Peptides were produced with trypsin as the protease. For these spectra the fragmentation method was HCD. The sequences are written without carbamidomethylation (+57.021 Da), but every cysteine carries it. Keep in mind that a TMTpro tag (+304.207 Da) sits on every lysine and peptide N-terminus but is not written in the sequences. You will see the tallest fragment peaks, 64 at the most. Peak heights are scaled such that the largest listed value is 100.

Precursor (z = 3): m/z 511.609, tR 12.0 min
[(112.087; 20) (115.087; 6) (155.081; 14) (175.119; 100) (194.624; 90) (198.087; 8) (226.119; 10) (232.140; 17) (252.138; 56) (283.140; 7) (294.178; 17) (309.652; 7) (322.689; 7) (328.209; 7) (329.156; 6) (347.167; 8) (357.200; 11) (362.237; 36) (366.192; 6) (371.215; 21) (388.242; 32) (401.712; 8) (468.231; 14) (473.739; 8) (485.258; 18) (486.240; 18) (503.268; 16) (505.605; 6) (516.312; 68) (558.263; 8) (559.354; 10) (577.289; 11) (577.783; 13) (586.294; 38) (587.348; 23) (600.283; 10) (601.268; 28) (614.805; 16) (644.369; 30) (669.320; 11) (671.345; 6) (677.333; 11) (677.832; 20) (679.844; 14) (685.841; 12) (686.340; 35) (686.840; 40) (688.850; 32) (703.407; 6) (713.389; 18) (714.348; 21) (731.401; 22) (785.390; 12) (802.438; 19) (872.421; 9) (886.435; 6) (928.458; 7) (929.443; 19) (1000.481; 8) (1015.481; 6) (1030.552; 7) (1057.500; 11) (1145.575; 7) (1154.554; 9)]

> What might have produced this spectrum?
GPGAGSALDDGRR, probability 99%

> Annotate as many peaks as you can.
175.119: y1
388.242: y3
194.624: y3 2+
503.268: y4
252.138: y4 2+
309.652: y5 2+
366.192: y6 2+
401.712: y7 2+
473.739: y9 2+
586.294: y12 2+
362.237: b1
516.312: b3
587.348: b4
644.369: b5
731.401: b6
802.438: b7
1030.552: b9
1145.575: b10
371.215: y3-NH3
485.258: y4-H2O
486.240: y4-NH3
600.283: y5-H2O
601.268: y5-NH3
714.348: y6-NH3
785.390: y7-NH3
872.421: y8-NH3
928.458: y9-H2O
929.443: y9-NH3
1000.481: y10-NH3
1057.500: y11-NH3
1154.554: y12-NH3
577.289: y12-H2O 2+
577.783: y12-NH3 2+
713.389: b6-H2O
671.345: b12-NH3 2+
559.354: a4
703.407: a6
505.605: precursor-H2O 3+
155.081: int(PG)
226.119: int(PGA)
283.140: int(PGAG)
329.156: int(DGR)
112.087: imm. R-NH3

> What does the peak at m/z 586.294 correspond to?
m/z 586.294 is identified as y12 2+, representing the last 12 residues (PGAGSALDDGRR), charge 2+.